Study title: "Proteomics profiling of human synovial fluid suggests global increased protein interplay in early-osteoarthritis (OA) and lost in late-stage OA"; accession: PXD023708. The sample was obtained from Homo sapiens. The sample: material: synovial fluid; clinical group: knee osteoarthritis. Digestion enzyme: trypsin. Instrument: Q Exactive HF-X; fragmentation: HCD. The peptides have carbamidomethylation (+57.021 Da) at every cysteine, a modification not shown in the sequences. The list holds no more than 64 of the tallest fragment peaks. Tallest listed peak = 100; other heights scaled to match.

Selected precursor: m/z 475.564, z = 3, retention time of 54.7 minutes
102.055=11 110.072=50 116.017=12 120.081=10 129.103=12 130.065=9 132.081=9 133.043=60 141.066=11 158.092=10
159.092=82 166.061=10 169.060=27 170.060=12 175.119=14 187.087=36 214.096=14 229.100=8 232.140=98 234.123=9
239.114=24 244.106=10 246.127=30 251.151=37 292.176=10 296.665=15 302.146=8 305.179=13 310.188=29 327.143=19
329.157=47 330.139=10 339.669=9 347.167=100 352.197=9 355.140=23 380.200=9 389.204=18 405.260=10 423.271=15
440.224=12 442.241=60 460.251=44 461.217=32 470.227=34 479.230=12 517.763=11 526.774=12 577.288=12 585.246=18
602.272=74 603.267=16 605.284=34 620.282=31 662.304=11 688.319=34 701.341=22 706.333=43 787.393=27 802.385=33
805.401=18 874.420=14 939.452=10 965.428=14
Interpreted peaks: 175.12 (y1 +R), 232.14 (y2 +G), 329.16 (y3 +N(-17.03)), 442.24 (y4 +I), 602.27 (y5 +C), 701.34 (y6 +V), 802.39 (y7 +T), 939.45 (y8 +H), 470.23 (y8++), 526.77 (y9++ +I), 158.09 (y1-NH3), 585.25 (y5-NH3), 461.22 (y8-H2O++), 517.76 (y9-H2O++), 169.06 (b2-H2O), 355.14 (b3-H2O), 605.28 (b5-H2O), 706.33 (b6-H2O), 805.40 (b7-H2O), 965.43 (b8-H2O), 102.06 (a1), 239.11 (internal-HT), 244.11 (internal-GW), 251.15 (internal-IH), 352.20 (internal-IHT), 110.07 (imm H), 133.04 (imm C(cam)), 159.09 (imm W)
Proposed peptide: EGWIHTVCIN(-17.03)GR [moderate, 75%]
Observed mass: 1423.670 Da